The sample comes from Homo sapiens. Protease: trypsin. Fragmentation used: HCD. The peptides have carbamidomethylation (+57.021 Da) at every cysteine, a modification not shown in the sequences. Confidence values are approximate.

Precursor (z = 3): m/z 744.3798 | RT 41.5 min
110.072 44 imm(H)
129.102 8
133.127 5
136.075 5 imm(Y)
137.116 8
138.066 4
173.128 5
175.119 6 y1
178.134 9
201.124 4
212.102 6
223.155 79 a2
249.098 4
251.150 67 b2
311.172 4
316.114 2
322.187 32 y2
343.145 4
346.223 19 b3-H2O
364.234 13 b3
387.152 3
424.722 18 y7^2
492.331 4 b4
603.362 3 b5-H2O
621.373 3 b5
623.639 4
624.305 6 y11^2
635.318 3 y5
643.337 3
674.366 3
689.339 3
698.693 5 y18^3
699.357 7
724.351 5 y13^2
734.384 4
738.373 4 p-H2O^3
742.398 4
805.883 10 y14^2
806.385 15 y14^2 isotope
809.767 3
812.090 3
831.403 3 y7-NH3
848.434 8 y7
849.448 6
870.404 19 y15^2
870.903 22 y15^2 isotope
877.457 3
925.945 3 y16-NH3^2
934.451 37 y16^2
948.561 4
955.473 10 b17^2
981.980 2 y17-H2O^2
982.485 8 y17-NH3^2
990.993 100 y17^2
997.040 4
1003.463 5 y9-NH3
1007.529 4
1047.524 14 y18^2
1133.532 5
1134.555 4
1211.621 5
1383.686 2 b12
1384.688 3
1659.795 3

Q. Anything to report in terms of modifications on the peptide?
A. The answer is no.

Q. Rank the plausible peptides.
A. HIIKEYAENIGDGRSPEFR [confident]